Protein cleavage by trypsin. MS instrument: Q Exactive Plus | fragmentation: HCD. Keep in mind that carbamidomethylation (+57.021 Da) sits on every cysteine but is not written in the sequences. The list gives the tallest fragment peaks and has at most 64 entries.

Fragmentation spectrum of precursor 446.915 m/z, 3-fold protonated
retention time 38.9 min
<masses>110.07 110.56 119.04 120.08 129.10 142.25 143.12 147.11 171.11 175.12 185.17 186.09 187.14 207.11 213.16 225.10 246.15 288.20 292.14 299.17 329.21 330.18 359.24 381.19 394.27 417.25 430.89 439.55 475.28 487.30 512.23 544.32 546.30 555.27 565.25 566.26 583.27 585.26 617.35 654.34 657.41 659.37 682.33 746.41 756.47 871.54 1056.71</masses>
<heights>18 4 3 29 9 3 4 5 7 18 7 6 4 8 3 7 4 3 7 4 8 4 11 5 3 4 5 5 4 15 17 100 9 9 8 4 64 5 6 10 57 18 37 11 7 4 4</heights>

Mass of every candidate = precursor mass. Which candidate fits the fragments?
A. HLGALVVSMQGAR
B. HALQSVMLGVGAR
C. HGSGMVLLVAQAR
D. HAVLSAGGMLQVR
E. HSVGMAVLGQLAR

Candidate E. Match counts for b and y ions: 2 for A, 2 for B, 6 for C, 1 for D and 14 for E.

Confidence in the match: 0.99
Ion assignments: 175.12 y1 | 246.15 y2 | 359.24 y3 | 487.30 y4 | 544.32 y5 | 657.41 y6 | 329.21 y6 2+ | 756.47 y7 | 225.10 b2 | 381.19 b4 | 512.23 b5 | 583.27 b6 | 292.14 b6 2+ | 682.33 b7 | 555.27 a6 | 654.34 a7 | 143.12 internal AV-CO | 171.11 internal AV | 185.17 internal VL-CO | 186.09 internal GQ | 213.16 internal VL | 299.17 internal LGQ | 110.07 H immonium